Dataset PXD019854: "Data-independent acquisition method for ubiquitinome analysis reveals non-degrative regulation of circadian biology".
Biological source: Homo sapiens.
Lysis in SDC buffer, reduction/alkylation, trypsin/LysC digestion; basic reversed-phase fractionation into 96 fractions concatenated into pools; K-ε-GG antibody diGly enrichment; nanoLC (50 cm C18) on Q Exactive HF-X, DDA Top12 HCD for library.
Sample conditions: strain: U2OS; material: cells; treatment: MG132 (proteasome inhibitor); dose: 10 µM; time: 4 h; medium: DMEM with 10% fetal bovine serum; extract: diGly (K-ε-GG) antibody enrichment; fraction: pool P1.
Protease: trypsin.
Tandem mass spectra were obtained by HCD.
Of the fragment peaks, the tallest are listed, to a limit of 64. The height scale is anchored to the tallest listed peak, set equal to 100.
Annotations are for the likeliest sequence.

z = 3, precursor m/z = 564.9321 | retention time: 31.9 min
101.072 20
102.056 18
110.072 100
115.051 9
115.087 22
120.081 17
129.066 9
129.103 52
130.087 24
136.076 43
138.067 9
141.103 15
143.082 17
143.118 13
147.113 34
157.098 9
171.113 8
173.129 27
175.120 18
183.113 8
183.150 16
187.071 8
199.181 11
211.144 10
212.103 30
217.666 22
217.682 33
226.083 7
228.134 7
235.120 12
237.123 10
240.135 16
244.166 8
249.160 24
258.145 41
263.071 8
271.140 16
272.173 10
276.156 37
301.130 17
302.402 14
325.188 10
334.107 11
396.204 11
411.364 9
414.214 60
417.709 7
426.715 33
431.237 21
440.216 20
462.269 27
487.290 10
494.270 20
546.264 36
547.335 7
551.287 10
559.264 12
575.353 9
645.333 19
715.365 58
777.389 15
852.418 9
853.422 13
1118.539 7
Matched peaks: 175.120 = y1 +R, 431.237 = y4 +AAN, 546.264 = y5 +D, 645.333 = y6 +V, 1118.539 = y9 +C(+57.02)AK(+114.04), 143.082 = b2 +AA, 414.214 = y4-NH3, 115.087 = a2
Top hit: AAM(+15.99)DAVC(+57.02)AK(+114.04)VDAANR
Confidence in the match: 90%
Formula: C66H113N23O25S2
Precursor mass error: +1.5 ppm
Bond coverage: 6 of 14
Source protein: N-alpha-acetyltransferase 40 (NAA40, Q86UY6)
Position in protein: 20-34
Protein's organism: Homo sapiens
Measured neutral mass: 1691.774 Da
Order not fixed by the main ion series: M3-V6, C7-K9, A12-N14